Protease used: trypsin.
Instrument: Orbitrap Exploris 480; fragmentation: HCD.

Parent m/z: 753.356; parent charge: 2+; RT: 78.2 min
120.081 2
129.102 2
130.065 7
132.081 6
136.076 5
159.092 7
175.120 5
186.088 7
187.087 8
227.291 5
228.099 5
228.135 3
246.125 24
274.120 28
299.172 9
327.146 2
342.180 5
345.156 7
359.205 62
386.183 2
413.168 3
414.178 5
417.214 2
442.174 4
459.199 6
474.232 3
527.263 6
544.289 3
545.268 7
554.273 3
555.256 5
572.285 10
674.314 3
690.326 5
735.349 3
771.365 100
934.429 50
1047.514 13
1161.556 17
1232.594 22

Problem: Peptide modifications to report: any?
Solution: None.

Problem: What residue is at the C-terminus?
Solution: The residue is arginine (R).

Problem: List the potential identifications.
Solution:
1) SWANLYPEADPSR, 99%

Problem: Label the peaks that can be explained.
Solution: imm. Y (136.076), imm. W (159.092), y_1 (175.120), int. AN (186.088), int. NL (228.135), a_2 (246.125), b_2 (274.120), int. ANL (299.172), b_3-H2O (327.146), y_3-NH3 (342.180), b_3 (345.156), y_3 (359.205), y_7 2+ (386.183), int. PEAD (413.168), b_4-NH3 (442.174), b_4 (459.199), y_4 (474.232), y_5-H2O (527.263), a_5 (544.289), y_5 (545.268), b_5-H2O (554.273), b_5-NH3 (555.256), b_5 (572.285), y_6 (674.314), b_6 (735.349), y_7 (771.365), y_8 (934.429), y_9 (1047.514), y_10 (1161.556), y_11 (1232.594)

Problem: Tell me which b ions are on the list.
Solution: b2, b3, b4, b5 and b6.

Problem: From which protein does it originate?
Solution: Methylenetetrahydrofolate reductase (NADH) 2 (MTHFR2, O80585), residues 550 to 562; the same sequence is also encoded elsewhere (other genes: 2).

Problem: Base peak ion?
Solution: The peak at m/z 771.365 is assigned to y_7, which represents the last 7 residues (PEADPSR), charge 1+.

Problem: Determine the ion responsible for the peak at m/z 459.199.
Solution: The peak at m/z 459.199 belongs to b_4, i.e. the first 4 residues (SWAN), charge 1+.